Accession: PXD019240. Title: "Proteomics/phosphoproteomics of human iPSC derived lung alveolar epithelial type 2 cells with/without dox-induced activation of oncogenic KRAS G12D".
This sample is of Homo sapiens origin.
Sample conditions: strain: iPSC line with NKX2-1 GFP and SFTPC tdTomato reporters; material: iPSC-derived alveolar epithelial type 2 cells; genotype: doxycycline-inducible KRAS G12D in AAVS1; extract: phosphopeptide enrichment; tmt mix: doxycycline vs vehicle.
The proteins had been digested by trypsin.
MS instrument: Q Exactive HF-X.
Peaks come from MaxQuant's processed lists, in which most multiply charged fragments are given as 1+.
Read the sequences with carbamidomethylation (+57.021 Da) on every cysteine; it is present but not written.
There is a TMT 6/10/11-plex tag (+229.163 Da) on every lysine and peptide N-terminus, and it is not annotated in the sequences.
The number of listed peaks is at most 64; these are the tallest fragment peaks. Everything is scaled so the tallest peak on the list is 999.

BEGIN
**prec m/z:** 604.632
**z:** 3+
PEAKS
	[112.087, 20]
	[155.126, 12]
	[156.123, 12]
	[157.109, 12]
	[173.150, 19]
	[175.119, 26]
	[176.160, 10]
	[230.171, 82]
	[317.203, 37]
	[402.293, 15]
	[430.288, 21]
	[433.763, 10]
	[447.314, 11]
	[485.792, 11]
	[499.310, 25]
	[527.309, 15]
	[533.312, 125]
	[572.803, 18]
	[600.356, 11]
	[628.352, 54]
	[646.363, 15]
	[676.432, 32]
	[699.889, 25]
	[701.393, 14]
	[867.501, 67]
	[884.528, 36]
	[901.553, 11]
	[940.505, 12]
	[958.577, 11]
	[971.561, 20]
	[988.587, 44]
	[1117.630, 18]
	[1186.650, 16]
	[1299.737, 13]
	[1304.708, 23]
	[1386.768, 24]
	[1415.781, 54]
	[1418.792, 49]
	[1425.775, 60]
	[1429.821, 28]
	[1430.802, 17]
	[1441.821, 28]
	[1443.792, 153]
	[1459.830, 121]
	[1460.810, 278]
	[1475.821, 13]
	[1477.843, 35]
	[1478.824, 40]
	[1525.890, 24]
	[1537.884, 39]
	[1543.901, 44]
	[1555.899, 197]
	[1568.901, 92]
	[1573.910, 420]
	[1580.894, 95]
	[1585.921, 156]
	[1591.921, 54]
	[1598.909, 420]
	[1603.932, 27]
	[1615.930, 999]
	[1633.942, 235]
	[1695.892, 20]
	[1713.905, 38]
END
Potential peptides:
1. SIS(ph)ESS(ph)RSGKR (prob. 0.70)
2. SIS(ph)ES(ph)SRSGKR (prob. 0.15)
Too few site-determining ions to place the modification firmly.
Protein: Pinin (PNN, Q9H307); Position in protein: 690-700; Species: Homo sapiens
What each peak is for the first candidate: R-NH3 immonium (112.087), y1-H2O (157.109), y1 (175.119), intact tag (230.171), b1 (317.203), a2 (402.293), b2 (430.288), b3-H3PO4 (499.310), b4-H3PO4 (628.352), y4 (676.432), y6-H3PO4 (901.553), y7-H3PO4 (988.587), y8-H3PO4 (1117.630)